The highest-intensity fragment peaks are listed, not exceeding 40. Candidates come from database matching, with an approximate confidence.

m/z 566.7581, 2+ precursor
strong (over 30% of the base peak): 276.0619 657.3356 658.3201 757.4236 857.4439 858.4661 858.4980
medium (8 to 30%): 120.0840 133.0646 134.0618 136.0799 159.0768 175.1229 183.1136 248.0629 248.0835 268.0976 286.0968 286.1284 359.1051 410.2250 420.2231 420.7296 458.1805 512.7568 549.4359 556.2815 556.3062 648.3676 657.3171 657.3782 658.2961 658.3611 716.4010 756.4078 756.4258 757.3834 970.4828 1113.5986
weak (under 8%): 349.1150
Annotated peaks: 556.28: y4; 657.34: y5; 756.41: y6; 857.44: y7; 276.06: b2; 420.22: y7-H2O++; 359.11: b3-H2O; 248.06: a2; 349.12: a3
Top candidate: DC[Carbamidomethyl]TVTFSFR
Estimated confidence: 0.99
Modifications: carbamidomethylation on C2; Calculated monoisotopic mass: 1131.5019 Da; Explained intensity: 34%; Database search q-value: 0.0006; Observed mass: 1131.502 Da; Order not shown by the fragments: D1-C2, F6-R9

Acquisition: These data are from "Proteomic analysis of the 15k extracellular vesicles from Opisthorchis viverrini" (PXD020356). The sample under study is from Opisthorchis viverrini. Recorded for this sample: material: extracellular vesicles pelleting at 15,000 g (microvesicles); extract: EV cargo (luminal) proteins. The proteins underwent trypsin digestion. The instrument in this experiment was TripleTOF 6600.